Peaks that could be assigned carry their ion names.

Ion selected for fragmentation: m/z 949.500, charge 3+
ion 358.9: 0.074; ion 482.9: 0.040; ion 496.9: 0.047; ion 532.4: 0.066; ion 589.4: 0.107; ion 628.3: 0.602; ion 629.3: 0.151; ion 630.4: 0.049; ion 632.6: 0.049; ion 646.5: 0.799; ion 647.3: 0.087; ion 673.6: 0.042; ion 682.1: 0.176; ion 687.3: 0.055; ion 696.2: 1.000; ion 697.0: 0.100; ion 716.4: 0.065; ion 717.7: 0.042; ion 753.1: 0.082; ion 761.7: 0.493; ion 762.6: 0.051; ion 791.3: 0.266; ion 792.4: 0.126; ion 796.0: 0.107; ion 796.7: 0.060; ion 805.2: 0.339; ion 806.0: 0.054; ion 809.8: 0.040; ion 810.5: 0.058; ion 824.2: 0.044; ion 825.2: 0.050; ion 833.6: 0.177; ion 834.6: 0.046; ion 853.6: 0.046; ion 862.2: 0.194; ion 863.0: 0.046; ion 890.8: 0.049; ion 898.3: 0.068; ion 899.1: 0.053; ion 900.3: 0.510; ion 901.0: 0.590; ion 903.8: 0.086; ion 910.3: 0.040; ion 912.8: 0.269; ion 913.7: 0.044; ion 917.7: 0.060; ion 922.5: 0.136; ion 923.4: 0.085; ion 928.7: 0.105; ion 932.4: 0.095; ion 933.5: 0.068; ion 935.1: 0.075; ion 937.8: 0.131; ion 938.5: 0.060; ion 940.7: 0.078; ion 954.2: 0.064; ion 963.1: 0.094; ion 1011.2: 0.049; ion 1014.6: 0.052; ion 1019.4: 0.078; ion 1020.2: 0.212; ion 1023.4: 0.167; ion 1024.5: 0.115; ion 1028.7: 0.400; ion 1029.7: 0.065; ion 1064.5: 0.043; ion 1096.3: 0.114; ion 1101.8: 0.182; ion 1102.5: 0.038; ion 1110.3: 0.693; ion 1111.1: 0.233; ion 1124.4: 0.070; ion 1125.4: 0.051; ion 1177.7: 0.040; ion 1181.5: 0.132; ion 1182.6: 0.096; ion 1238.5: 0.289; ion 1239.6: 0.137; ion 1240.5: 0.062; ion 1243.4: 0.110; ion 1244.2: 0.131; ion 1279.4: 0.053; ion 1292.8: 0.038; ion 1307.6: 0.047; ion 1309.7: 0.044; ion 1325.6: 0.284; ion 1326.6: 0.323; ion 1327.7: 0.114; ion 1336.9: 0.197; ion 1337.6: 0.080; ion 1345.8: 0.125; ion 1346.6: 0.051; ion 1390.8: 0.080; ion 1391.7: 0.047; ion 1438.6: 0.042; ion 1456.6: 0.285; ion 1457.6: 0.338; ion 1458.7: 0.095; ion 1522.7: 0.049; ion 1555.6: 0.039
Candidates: unknown

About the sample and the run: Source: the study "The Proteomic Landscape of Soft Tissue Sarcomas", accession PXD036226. This sample is of Homo sapiens origin. Sample details: material: formalin-fixed paraffin-embedded tumour tissue; clinical group: soft tissue sarcoma; mixed: 10 sarcoma patient samples plus pooled reference; fraction: high-pH fraction 04. Digest: trypsin. MS instrument: Orbitrap Fusion Lumos | fragmentation: CID. MS2 resolution: low (0.5 m/z tolerance).